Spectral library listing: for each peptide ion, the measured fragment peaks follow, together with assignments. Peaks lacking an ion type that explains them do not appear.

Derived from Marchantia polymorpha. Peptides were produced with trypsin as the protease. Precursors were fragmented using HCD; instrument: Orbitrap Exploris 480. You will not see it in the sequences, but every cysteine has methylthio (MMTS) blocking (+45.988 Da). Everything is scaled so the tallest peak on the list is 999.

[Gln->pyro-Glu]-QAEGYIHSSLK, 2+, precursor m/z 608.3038
129.102	503 <y1-H2O>
130.086	414 <y1-NH3>
136.075	875 <imm Y>
147.113	649 <y1>
155.081	314 <a2>
183.076	250 <b2>
183.112	78 <int SL-H2O>
187.071	478 <int EG>
201.123	106 <int SL>
225.098	120 <int HS>
251.150	92 <int IH>
260.197	97 <y2>
284.121	77 <a3>
312.119	203 <b3>
342.705	80 <y6++>
347.228	164 <y3>
369.140	651 <b4>
424.236	76 <y7++>
425.213	108 <int IHSS>
434.260	594 <y4>
452.747	261 <y8++>
504.208	329 <a5>
508.264	171 <y9-H2O++>
532.203	195 <b5>
553.308	134 <y5-H2O>
571.319	999 <y5>
599.298	114 <prec-H2O++>
645.292	70 <b6>
684.403	637 <y6>
782.346	164 <b7>
847.464	178 <y7>
869.376	88 <b8>
904.487	332 <y8>
938.399	205 <b9-H2O>
956.408	139 <b9>
1051.480	91 <b10-H2O>
Match probability: 0.99